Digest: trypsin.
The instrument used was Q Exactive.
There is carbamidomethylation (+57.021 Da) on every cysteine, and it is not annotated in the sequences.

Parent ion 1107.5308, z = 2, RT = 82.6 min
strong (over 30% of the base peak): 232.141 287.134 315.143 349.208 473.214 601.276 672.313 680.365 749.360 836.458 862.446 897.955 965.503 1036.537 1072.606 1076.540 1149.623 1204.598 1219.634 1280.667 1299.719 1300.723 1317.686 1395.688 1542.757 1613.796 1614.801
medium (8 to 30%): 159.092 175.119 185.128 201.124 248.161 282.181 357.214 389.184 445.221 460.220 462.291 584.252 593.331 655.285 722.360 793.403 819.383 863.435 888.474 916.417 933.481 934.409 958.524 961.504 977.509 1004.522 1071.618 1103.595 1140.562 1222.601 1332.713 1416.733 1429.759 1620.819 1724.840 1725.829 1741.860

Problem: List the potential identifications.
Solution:
* TGQWQAFDMIAEGVSMITTK [0.99]

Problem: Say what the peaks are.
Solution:
ion	m/z
imm. W	159.09
int IA	185.13
y2+	248.16
b3+	287.13
int QW	315.14
y3+	349.21
a4+	445.22
y4+	462.29
b4+	473.21
b5-NH3+	584.25
y5+	593.33
b5+	601.28
b6-NH3+	655.29
b6+	672.31
y6+	680.37
b7+	819.38
y8+	836.46
b8+	934.41
y9+	965.50
y10+	1036.54
y11+	1149.62
y12+	1280.67
y13+	1395.69
y14+	1542.76
y15+	1613.80
y15+ isotope	1614.80
y16-NH3+	1724.84
y16-NH3+ isotope	1725.83
y16+	1741.86

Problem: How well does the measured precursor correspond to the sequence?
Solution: theoretical_mz=1107.5321; error=-1.2 ppm.